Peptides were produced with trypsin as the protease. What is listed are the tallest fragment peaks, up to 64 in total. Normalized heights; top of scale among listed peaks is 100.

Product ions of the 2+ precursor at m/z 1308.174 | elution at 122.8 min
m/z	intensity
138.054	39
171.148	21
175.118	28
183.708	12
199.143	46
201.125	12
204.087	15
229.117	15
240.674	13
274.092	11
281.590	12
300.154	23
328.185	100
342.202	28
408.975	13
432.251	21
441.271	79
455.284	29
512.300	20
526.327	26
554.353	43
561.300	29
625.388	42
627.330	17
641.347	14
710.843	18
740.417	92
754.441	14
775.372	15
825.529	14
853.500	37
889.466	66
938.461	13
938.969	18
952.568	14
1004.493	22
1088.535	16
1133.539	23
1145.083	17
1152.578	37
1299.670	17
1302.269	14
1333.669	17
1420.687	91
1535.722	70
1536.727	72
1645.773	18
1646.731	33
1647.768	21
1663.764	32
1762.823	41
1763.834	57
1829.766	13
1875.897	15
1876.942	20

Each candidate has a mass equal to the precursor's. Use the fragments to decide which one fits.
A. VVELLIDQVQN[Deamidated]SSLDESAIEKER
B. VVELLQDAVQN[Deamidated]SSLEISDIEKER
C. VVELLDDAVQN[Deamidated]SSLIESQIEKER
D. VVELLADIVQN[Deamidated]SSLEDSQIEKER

The answer is D, VVELLADIVQN[Deamidated]SSLEDSQIEKER.

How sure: 0.99
Labelled peaks: b3 328.185, b7 740.417, y12 1420.687, b4 441.271, y13 13C 1536.727, y13 1535.722, y7 889.466, y15 13C 1763.834, b2 199.143, b5 554.353, b6 625.388, y15 1762.823, b8 853.500, y14-NH3 1646.731, y14 1663.764, y4 561.300, internal-VELL 455.284, y1 175.118, internal-VEL 342.202, internal-LAD 300.154, y9 1133.539, y8 1004.493, a2 171.148, y3 432.251, y14-H2O 1645.773, y16^2+ 13C 938.969, y12^2+ 710.843, y11 1333.669, precursor-NH3^2+ 1299.670, y16 1875.897, internal-VE 229.117, b9 952.568, y16^2+ 938.461